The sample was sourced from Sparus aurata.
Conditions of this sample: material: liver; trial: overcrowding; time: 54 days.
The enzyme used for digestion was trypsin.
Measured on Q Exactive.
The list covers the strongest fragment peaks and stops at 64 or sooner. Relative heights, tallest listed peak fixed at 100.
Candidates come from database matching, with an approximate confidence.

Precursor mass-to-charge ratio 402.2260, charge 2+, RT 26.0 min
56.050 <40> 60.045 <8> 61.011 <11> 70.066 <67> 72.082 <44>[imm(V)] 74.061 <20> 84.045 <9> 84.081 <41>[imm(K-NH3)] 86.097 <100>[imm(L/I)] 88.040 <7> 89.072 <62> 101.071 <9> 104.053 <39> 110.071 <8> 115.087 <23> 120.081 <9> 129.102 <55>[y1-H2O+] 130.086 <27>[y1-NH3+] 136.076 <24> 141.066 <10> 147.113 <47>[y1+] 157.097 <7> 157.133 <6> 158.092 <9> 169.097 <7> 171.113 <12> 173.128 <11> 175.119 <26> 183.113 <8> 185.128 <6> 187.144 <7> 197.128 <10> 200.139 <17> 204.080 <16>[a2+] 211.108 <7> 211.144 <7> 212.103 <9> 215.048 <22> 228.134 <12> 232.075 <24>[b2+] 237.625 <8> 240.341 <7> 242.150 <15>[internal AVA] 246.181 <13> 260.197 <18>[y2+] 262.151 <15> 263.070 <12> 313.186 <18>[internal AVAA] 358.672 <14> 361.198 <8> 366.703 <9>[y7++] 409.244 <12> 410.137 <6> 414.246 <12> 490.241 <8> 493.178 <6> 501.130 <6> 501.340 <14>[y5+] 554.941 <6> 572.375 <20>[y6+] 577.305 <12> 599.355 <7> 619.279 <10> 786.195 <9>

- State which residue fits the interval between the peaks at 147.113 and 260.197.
  Delta = 113.084; match: leucine or isoleucine (L/I) (residue mass 113.084).

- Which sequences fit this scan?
  AC[Carbamidomethyl]AVAALK (good)

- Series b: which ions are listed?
  b2.

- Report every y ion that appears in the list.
  y1, y2, y5, y6 and y7.

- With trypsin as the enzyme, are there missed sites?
  It has none.

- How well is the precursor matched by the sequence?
  Taking 402.2258 as the calculated m/z, the error equals +0.4 ppm.